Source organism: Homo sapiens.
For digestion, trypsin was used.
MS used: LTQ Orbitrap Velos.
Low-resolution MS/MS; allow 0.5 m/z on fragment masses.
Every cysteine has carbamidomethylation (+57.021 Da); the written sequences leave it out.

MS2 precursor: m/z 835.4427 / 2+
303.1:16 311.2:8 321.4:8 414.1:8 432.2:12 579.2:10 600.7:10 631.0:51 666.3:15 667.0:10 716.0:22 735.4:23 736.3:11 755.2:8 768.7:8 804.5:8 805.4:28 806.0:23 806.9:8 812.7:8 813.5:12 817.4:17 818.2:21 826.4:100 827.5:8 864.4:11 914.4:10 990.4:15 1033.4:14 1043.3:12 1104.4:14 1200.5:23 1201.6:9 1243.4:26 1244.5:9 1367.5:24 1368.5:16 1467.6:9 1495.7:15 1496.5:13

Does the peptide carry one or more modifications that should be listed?
Yes. The peptide carries the following: cyclisation to pyroglutamate on the N-terminus.

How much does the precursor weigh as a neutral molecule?
The expression (m/z − 1.00728) × 2 evaluates to 1668.871 Da.

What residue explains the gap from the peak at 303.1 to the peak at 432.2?
A difference of 129.1 is observed; it matches glutamate (E), residue mass 129.0.

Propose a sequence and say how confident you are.
[Gln->pyro-Glu]-QKVAPLGEEFREGAR
Confidence: firm

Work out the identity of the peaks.
826.4 precursor-H2O²⁺ | 631.0 y11²⁺ | 735.4 y6 | 716.0 y13²⁺ | 303.1 y3 | 1495.7 b14 | 666.3 y12²⁺ | 1033.4 y9-NH3 | 1496.5 b14 M+1 | 432.2 y4 | 736.3 y6 M+1 | 864.4 y7 | 414.1 y4-H2O | 311.2 a3

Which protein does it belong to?
Apolipoprotein A-I (APOA1, P15497, Bos taurus), residues 140 to 154.

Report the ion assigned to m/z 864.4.
What appears at m/z 864.4 is y7, namely the last 7 residues (EFREGAR), charge 1+.

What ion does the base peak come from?
m/z: 826.4 | Ion: precursor-H2O²⁺ | Description: the whole peptide after loss of water

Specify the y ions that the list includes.
y3, y4, y6, y7, y11, y12 and y13.